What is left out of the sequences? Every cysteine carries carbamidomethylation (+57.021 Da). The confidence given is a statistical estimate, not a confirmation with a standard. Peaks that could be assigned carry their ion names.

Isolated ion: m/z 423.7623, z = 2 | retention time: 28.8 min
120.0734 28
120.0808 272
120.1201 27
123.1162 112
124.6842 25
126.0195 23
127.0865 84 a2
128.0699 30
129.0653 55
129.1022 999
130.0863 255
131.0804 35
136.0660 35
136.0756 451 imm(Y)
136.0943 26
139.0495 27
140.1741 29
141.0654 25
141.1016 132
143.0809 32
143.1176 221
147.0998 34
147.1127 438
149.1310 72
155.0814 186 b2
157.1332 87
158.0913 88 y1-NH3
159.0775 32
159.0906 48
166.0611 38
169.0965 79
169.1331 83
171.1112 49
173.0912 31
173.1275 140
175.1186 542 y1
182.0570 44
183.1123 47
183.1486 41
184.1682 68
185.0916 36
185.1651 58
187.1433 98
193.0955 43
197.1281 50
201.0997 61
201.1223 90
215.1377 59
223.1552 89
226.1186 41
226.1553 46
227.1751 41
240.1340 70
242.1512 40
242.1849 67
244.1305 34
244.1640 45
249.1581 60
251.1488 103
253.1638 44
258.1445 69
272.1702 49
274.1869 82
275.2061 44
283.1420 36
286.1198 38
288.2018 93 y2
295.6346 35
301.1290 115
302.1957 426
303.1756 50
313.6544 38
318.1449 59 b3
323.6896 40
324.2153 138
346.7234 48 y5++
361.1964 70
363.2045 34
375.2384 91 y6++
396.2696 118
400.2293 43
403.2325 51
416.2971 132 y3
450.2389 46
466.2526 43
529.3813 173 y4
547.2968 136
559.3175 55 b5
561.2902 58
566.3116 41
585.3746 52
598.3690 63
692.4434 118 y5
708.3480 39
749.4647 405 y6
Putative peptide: PGYIKLR (99%)
Mods: none
Mass error: -2.7 ppm
Bonds covered: 6 of 6
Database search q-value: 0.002
Taxon: Homo sapiens
Neutral mass: 845.510 Da

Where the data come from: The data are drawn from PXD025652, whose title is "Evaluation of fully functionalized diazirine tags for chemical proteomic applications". Taxonomy: Homo sapiens. Click to biotin-azide, streptavidin enrichment, on-bead trypsin digestion, TMT10 labeling, high-pH fractionation, nanoLC on Orbitrap Fusion Lumos with MS3 quantification. Proteins were proteolysed with trypsin. Note that the data were acquired on Orbitrap Fusion Lumos with HCD fragmentation.